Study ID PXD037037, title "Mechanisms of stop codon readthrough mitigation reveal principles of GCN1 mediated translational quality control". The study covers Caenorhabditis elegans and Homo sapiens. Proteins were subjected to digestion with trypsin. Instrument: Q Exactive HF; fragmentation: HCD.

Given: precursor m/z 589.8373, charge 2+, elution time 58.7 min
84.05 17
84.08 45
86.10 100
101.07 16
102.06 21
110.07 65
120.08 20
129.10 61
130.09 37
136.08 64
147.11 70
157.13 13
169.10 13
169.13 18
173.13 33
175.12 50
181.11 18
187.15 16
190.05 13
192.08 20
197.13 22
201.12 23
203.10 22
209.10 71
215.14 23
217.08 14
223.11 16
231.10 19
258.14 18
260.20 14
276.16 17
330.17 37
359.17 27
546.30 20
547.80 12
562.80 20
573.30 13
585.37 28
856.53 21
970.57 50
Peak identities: immonium L/I 86.10, immonium H 110.07, y1 175.12, a2 181.11, b2 209.10, y5 585.37, y8 856.53, y9 970.57
First choice: AHNSAIPITVR [90%]
PTMs: none | Formula: C51H87N17O15 | Explained intensity: 34% | Bonds covered: 4 of 10 | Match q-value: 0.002 | Neutral mass: 1177.660 Da